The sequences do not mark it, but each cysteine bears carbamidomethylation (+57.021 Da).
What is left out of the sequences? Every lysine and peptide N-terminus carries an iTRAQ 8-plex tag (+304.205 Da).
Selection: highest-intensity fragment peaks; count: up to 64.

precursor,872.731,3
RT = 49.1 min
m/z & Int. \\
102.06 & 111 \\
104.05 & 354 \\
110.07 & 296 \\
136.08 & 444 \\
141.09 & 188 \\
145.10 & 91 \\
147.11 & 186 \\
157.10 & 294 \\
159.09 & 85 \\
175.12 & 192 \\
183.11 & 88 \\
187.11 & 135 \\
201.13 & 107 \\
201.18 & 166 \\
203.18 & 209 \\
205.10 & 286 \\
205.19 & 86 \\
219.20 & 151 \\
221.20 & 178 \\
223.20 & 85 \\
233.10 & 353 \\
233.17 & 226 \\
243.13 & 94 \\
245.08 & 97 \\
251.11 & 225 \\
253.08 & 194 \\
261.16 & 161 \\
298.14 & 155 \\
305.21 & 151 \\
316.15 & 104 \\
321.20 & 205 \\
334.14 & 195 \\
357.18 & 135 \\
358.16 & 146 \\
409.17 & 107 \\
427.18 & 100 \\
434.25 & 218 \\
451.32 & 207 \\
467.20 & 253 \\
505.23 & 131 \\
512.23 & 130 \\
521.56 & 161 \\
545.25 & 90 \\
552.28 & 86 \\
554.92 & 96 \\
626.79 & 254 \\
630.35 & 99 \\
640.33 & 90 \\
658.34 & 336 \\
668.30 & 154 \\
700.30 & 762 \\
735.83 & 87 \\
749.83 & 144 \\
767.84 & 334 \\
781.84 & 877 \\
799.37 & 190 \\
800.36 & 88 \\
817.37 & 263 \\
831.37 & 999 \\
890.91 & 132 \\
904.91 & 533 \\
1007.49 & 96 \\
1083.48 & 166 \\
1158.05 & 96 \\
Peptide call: ESHPHDMNM[Oxidation]YVFIEDVTMT, strong, 90%; or ESHPHDM[Oxidation]NMYVFIEDVTMT, very weak, 5%
Modifications: oxidation on M9; Share of listed intensity explained: 57%; Backbone bonds with an ion: 10 of 18; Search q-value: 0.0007; Neutral mass: 2615.171 Da; Specificity: one end was not made by the enzyme; Order taken from the database: S2-H3, P4-D6, M7-N8, I13-D15, V16-T17, M18-T19
Fragment annotation for the first candidate: y2 (251.11); b1 (434.25); b3 (658.34); b6 (1007.49); b8²⁺ (626.79); b9²⁺ (700.30); b10²⁺ (781.84); b11²⁺ (831.37); b12²⁺ (904.91); b15²⁺ (1083.48); y1-H2O (102.06); y2-H2O (233.10); y3-H2O (334.14); b3-H2O (640.33); a3 (630.35); internal VT-H2O (183.11); internal VT (201.13); internal FI-CO (233.17); internal IE (243.13); internal ED (245.08); internal FI (261.16); internal DVT-H2O (298.14); internal DVT (316.15); internal IED (358.16); internal FIED (505.23); imm. M (104.05); imm. H (110.07); imm. Y (136.08)

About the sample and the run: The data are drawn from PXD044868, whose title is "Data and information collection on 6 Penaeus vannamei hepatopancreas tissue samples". Biological source: Penaeus vannamei. The sample: material: hepatopancreas; treatment: white spot syndrome virus infection; time: 12 h post infection. Enzymatic digestion was performed using trypsin. Data were collected on Q Exactive HF.